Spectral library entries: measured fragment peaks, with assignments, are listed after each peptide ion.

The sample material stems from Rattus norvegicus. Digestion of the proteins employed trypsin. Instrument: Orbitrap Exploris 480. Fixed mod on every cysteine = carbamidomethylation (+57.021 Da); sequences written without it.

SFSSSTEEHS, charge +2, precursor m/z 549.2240
886.516 | 32
885.512 | 22
873.323 | 12
863.338 | 261 <y8+>
858.440 | 12
847.445 | 104
788.461 | 11
776.306 | 97 <y7+>
734.361 | 61
730.386 | 18
730.304 | 44
689.274 | 70 <y6+>
643.267 | 12
621.236 | 12
603.316 | 16
602.242 | 51 <y5+>
601.342 | 21
556.236 | 12
501.194 | 30 <y4+>
492.756 | 61
492.288 | 16
475.262 | 19
474.182 | 10
456.172 | 11
443.762 | 16
443.260 | 11
414.161 | 16
372.151 | 59 <y3+>
370.646 | 17
364.234 | 27
360.235 | 41
327.129 | 12
322.140 | 26 <b3+>
318.148 | 40
304.129 | 34 <b3-H2O+>
272.172 | 28
267.109 | 28 <internal EH>
262.151 | 24
251.150 | 95
243.109 | 189 <y2+>
240.134 | 15
235.108 | 186 <b2+>
229.101 | 13
226.335 | 19
226.319 | 11
223.155 | 34
211.144 | 11
207.113 | 999 <a2+>
183.149 | 18
175.119 | 55
175.071 | 22 <internal SS>
166.061 | 57
162.091 | 71
156.077 | 41
147.113 | 18
147.077 | 23 <internal SS-CO>
129.102 | 76
120.081 | 208 <Imm-F>
Posterior probability: 0.99

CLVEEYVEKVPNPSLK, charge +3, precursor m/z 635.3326
1630.872 | 83 <y14+>
1623.815 | 40
1531.814 | 59
1460.753 | 35
1402.757 | 63 <y12+>
1269.714 | 50
1266.576 | 84
1110.655 | 64 <y10+>
1008.508 | 702
1007.505 | 239
976.502 | 57
911.454 | 118
910.451 | 89
882.539 | 84 <y8+>
877.428 | 33
864.409 | 49
785.400 | 72
781.409 | 167
754.447 | 101 <y7+>
751.323 | 123
733.388 | 36
720.373 | 40
703.336 | 34
680.362 | 47
672.309 | 69
655.377 | 367 <y6+>
590.245 | 36
565.334 | 70
530.278 | 56
521.225 | 49 <internal VEEY>
504.256 | 213
495.751 | 69
495.251 | 37
460.001 | 49
444.282 | 134 <y4+>
443.175 | 57
422.156 | 42 <internal EEY>
418.267 | 47
388.184 | 49
373.190 | 53 <b3+>
358.161 | 65 <internal VEE>
357.214 | 32 <internal VEK>
328.151 | 34
305.182 | 113
293.113 | 36
274.122 | 205 <b2+>
274.104 | 38
272.173 | 44
265.119 | 36
262.119 | 218
260.197 | 64 <y2+>
259.093 | 60
246.127 | 659 <a2+>
244.166 | 53
242.150 | 31
240.134 | 77
235.144 | 40
234.124 | 75
229.119 | 109
228.134 | 36
227.103 | 162
226.324 | 215
226.119 | 37
217.097 | 224
215.139 | 36
213.160 | 37
212.103 | 88
210.026 | 64
204.134 | 102
201.123 | 111
201.106 | 32
199.181 | 44
199.108 | 164
197.129 | 46
187.144 | 34
185.165 | 86
185.128 | 35
185.092 | 39
183.150 | 36
178.054 | 42
175.119 | 129
175.087 | 46
173.129 | 67
173.092 | 32
169.134 | 42
167.082 | 40
161.038 | 60
159.091 | 68
159.077 | 33
157.134 | 50
157.097 | 43
155.081 | 50
147.113 | 233 <y1+>
143.118 | 43
143.082 | 43
136.076 | 390 <Imm-Y>
133.043 | 171 <a1+>
130.065 | 35
129.102 | 500 <y1-H2O+>
120.081 | 999
Posterior probability: 0.99

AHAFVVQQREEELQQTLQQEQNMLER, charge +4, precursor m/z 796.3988
2388.206 | 72
1894.938 | 70 <b16+>
1876.931 | 141 <b16-H2O+>
1826.139 | 62
1682.862 | 75
1665.835 | 306 <b14+>
1612.886 | 150
1591.162 | 74
1590.885 | 336
1554.797 | 56
1537.775 | 343 <b13+>
1537.768 | 67
1520.765 | 103
1505.791 | 99
1505.781 | 60
1424.693 | 622 <b12+>
1402.745 | 71
1329.670 | 59
1295.647 | 69 <b11+>
1288.631 | 109 <y10+>
1239.672 | 63
1217.520 | 147
1216.590 | 59
1175.547 | 376 <y9+>
1147.518 | 57
1147.511 | 213
1140.551 | 66
1110.634 | 108
1053.509 | 159
1052.511 | 94
1047.485 | 352 <y8+>
964.515 | 94
953.443 | 78
919.428 | 328 <y7+>
897.451 | 131 <b15++>
890.557 | 141
890.441 | 57
819.521 | 172
819.420 | 60
790.393 | 269 <y6+>
775.347 | 62
752.377 | 61
746.392 | 60
706.436 | 999
662.329 | 202 <y5+>
625.342 | 77 <b6+>
548.286 | 100 <y4+>
526.279 | 176 <b5+>
503.249 | 62
472.323 | 102
427.209 | 126 <b4+>
417.246 | 138 <y3+>
350.135 | 65
345.215 | 58
340.187 | 80
340.162 | 62
310.212 | 65
305.196 | 92
304.161 | 109 <y2+>
280.140 | 234 <b3+>
258.145 | 60
257.140 | 60
257.124 | 91
249.124 | 55
244.166 | 59
243.134 | 55
242.150 | 130
242.114 | 140
241.082 | 58
240.098 | 109
230.113 | 68
227.103 | 79
226.332 | 436
226.316 | 99
226.119 | 73
215.139 | 124
212.103 | 168
211.144 | 214
210.025 | 60
209.103 | 609 <b2+>
201.124 | 87
199.180 | 77
198.088 | 56
187.144 | 105
185.165 | 99
185.092 | 85
183.149 | 211
181.108 | 103 <a2+>
178.053 | 55
175.119 | 336 <y1+>
173.129 | 105
171.113 | 79
166.061 | 76
159.092 | 115
147.113 | 156
143.118 | 135
136.076 | 712
129.102 | 525
129.066 | 91
120.081 | 486 <Imm-F>
Posterior probability: 0.99

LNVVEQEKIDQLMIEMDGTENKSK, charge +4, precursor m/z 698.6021
2502.407 | 59
2366.181 | 64
2366.122 | 50 <y20+>
2355.329 | 92
2256.263 | 81
2220.071 | 57
1814.008 | 76
1528.871 | 175
1527.789 | 110
1491.786 | 50
1393.760 | 102
1382.635 | 62
1382.626 | 122 <y12+>
1323.647 | 82
1296.681 | 151 <b11+>
1251.587 | 396 <y11+>
1214.607 | 64
1209.640 | 66
1182.638 | 65
1167.588 | 74
1148.570 | 147
1138.504 | 514 <y10+>
1128.641 | 57
1115.545 | 61
1083.568 | 90
1069.557 | 119
1019.527 | 105
1009.462 | 389 <y9+>
984.505 | 70
970.482 | 115
892.501 | 123
878.421 | 337 <y8+>
871.414 | 85
849.419 | 476
849.413 | 59
848.427 | 160
829.414 | 50
786.450 | 50
763.395 | 444 <y7+>
729.405 | 51
727.398 | 98
706.378 | 65 <y6+>
696.379 | 217 <b12-H2O++>
649.345 | 59
643.354 | 49
639.272 | 61
598.356 | 58
583.295 | 198
524.245 | 59
518.297 | 72 <b9-H2O++>
505.234 | 68 <y9++>
476.283 | 121 <y4+>
433.206 | 61
381.250 | 210
357.177 | 123 <internal VEQ>
327.203 | 182 <b3+>
313.187 | 69 <internal NVV>
300.155 | 82
287.135 | 91
282.181 | 170
261.160 | 55
258.108 | 57
249.124 | 66
247.144 | 149
245.132 | 80
244.093 | 82
243.132 | 98
240.134 | 72
240.098 | 59
234.145 | 95 <y2+>
228.134 | 999 <b2+>
226.335 | 142
226.319 | 127
226.119 | 91
221.129 | 63
219.149 | 254
217.137 | 92
215.139 | 79
214.119 | 154
201.123 | 85
200.139 | 118 <a2+>
199.144 | 91
187.071 | 54
186.124 | 220
186.087 | 176
183.149 | 56
183.113 | 292
175.119 | 93
171.149 | 153
171.113 | 85
169.133 | 76
167.093 | 77
159.091 | 63
147.113 | 97 <y1+>
143.118 | 54
141.102 | 78
141.066 | 101
136.076 | 256
129.102 | 654 <y1-H2O+>
120.081 | 527
Posterior probability: 0.99

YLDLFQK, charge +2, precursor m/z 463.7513
922.449 | 43
807.416 | 34
763.435 | 90 <y6+>
718.400 | 27
704.372 | 58
702.393 | 52
686.402 | 122
668.862 | 43
650.350 | 218 <y5+>
600.348 | 27
598.365 | 46
597.359 | 29
591.286 | 122
589.308 | 114
565.289 | 41
563.291 | 42
555.361 | 354
537.294 | 44
535.325 | 68 <y4+>
513.247 | 38
498.340 | 43
485.279 | 58
484.277 | 27
480.251 | 56
466.268 | 39
460.288 | 35
458.262 | 25
431.086 | 53
430.090 | 65
422.240 | 91 <y3+>
418.220 | 45
400.226 | 27
392.181 | 32 <b3+>
387.202 | 25
385.255 | 69
385.208 | 31
378.141 | 30
376.186 | 56 <internal DLF>
374.215 | 27
366.177 | 184
361.026 | 134
360.029 | 170
359.028 | 79
347.204 | 34
342.202 | 32 <internal LDL>
341.145 | 27
339.204 | 35
319.161 | 68
310.176 | 357
302.171 | 28
296.197 | 60
296.149 | 25
288.203 | 102
284.159 | 66
276.134 | 55
275.171 | 60 <y2+>
272.172 | 117
261.160 | 27
258.145 | 106 <y2-NH3+>
255.145 | 139
253.093 | 50
252.073 | 36
251.150 | 88
249.160 | 297 <a2+>
249.124 | 26
233.165 | 24
229.118 | 95
226.328 | 324
226.119 | 64
221.128 | 30
217.082 | 210
215.139 | 67
213.159 | 23
213.123 | 458
211.144 | 108
210.025 | 43
204.134 | 141
201.123 | 156
189.087 | 204
187.144 | 69
185.165 | 40
183.149 | 213
178.053 | 61
175.119 | 181
173.128 | 89
167.055 | 32
166.061 | 28
159.113 | 529
159.092 | 31
155.081 | 54
147.113 | 161 <y1+>
143.118 | 52
136.076 | 999 <Imm-Y>
134.993 | 34
129.102 | 335 <y1-H2O+>
129.066 | 31
128.107 | 46
127.087 | 29
126.055 | 79
120.081 | 466 <Imm-F>
Posterior probability: 0.99